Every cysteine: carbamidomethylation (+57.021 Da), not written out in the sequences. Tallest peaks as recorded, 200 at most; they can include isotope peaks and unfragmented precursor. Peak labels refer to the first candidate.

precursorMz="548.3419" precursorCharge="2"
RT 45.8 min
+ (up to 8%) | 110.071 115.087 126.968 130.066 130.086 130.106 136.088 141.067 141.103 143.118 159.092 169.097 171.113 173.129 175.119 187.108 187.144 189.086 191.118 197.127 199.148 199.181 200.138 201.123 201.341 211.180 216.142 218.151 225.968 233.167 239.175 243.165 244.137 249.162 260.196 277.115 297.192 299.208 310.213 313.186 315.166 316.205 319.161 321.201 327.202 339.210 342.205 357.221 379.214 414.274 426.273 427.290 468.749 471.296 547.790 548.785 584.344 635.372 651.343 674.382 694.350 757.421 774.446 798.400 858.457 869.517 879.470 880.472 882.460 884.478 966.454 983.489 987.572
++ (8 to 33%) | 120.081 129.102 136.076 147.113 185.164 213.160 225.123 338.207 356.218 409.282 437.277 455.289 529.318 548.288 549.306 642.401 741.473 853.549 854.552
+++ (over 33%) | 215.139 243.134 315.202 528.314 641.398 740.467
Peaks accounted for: [(129.102, "y1-18"), (130.086, "y1-17"), (130.106, "y1-18 M+1"), (141.103, "internal-PA-28"), (143.118, "internal-IG-28"), (147.113, "y1"), (169.097, "internal-PA"), (171.113, "internal-IG"), (185.164, "internal-LV-28"), (197.127, "internal-VP"), (200.138, "y2-18"), (201.123, "y2-17"), (213.160, "internal-LV"), (215.139, "a2"), (216.142, "a2 M+1"), (218.151, "y2"), (225.123, "b2-18"), (243.134, "b2"), (244.137, "b2 M+1"), (297.192, "y3-18"), (315.202, "y3"), (316.205, "y3 M+1"), (321.201, "y7^2"), (327.202, "internal-VIGG"), (338.207, "b3-18"), (339.210, "b3-18 M+1"), (356.218, "b3"), (357.221, "b3 M+1"), (414.274, "y4"), (427.290, "a4"), (437.277, "b4-18"), (455.289, "b4"), (471.296, "y5"), (528.314, "y6"), (529.318, "y6 M+1"), (641.398, "y7"), (642.401, "y7 M+1"), (740.467, "y8"), (741.473, "y8 M+1"), (853.549, "y9"), (854.552, "y9 M+1")]
Rank 1: ELLVIGGVPAK
Chance of being right: 99%
Alternative assignments: -
PTMs: none
Error: -0.6 ppm
Explained intensity: 77%
Backbone bonds with an ion: 9 of 10
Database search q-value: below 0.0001
Measured neutral mass: 1094.669 Da
Residues the ladder does not order: E1-L2

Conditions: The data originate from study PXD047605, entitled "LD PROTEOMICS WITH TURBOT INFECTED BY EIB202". Sample: Scophthalmus maximus. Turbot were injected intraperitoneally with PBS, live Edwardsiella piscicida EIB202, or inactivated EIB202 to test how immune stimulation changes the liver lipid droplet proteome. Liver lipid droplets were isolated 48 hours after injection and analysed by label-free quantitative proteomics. Recorded for this sample: material: liver lipid droplets; time: 48 hours post-injection; treatment: PBS injection (control). The digestion used trypsin. Fragmentation was carried out by HCD, with Q Exactive HF as the instrument.